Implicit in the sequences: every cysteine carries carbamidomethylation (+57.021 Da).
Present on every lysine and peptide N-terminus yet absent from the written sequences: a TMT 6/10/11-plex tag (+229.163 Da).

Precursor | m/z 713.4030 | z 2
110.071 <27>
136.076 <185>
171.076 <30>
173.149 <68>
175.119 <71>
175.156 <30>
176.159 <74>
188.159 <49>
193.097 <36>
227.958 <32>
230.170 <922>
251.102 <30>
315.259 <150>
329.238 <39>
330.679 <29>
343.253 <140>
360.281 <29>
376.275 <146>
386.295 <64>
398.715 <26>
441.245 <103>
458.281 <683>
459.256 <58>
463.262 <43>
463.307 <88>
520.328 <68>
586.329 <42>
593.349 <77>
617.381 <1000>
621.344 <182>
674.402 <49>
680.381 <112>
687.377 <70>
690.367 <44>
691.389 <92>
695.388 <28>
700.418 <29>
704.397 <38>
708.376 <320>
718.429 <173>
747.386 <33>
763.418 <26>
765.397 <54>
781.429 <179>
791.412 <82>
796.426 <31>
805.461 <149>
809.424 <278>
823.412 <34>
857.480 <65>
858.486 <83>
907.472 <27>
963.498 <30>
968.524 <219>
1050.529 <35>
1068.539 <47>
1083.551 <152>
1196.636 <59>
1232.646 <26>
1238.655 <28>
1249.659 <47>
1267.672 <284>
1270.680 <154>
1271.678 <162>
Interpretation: LDYSTPGSK
How sure: 99%
Elemental formula: C58[13C]8H106N12[15N]2O20; Precursor mass error: -0.2 ppm; Stretches of unproven order: none
Peak annotations:
376.275,y1
463.307,y2
520.328,y3
617.381,y4
718.429,y5
805.461,y6
968.524,y7
1083.551,y8
343.253,b1
458.281,b2
621.344,b3
708.376,b4
809.424,b5
963.498,b7
1050.529,b8
700.418,y5-H2O
690.367,b4-H2O
791.412,b5-H2O
315.259,a1
593.349,a3
680.381,a4
781.429,a5
704.397,precursor-H2O^2
251.102,internal YS
136.076,imm(Y)
230.170,cleaved tag

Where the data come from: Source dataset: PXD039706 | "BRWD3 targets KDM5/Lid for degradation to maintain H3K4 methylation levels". In terms of species, the sample is from Drosophila melanogaster. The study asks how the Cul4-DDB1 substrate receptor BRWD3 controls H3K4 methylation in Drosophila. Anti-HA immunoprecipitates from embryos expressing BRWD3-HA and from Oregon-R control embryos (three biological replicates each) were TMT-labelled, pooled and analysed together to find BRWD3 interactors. Recorded for this sample: material: embryos; time: 18-24 h after egg laying; extract: anti-HA immunoprecipitation; mixed conditions: BRWD3-HA IP and Oregon-R control IP, 3 replicates each. The digesting enzyme was trypsin. Instrument: Orbitrap Fusion (fragmentation by HCD).